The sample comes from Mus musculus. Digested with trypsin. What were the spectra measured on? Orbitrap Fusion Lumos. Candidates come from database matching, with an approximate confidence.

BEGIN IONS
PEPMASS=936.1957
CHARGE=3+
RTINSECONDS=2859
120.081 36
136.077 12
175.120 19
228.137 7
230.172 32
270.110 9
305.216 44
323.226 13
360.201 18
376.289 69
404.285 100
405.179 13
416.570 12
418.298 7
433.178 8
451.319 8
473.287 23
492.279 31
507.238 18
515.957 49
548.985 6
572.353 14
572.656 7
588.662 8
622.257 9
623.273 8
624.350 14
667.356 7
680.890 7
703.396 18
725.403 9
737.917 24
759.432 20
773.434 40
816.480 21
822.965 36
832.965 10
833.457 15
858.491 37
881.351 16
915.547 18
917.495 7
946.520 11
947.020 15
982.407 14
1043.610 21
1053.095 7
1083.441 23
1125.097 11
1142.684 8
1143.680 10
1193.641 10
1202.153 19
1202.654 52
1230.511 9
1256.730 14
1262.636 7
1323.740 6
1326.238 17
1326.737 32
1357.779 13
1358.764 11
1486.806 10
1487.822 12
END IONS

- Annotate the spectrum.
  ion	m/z
y1 +R	175.120
y4 +GAG	360.201
y5 +L	473.287
y6 +V	572.353
y7 +M	703.396
y8 +L	816.480
y9 +V	915.547
y10 +Q	1043.610
y11 +V	1142.684
y12 +N	1256.730
y13 +T	1357.779
y14 +E	1486.806
y19(2+)	1202.153
b1 +[+304.2071]-V	404.285
b4 +PEE	759.432
b7(2+) +EK[+304.2071]E	725.403
b9(2+) +TN	832.965
b11(2+) +VQ	946.520
y19-17(2+)	1193.641
a1	376.289
int. PEEEK[+304.2071]	917.495
tag ion	305.216
b11(2+)+i	947.020
y11+i	1143.680
y19(2+)+i	1202.654
y14+i	1487.822

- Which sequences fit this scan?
  [+304.2071]-VPEEEK[+304.2071]ETNVQVLMVLGAGR (prob. 99%)

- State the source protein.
  Protein arginine N-methyltransferase 5 (Prmt5, Q8CIG8), residues 349 to 368.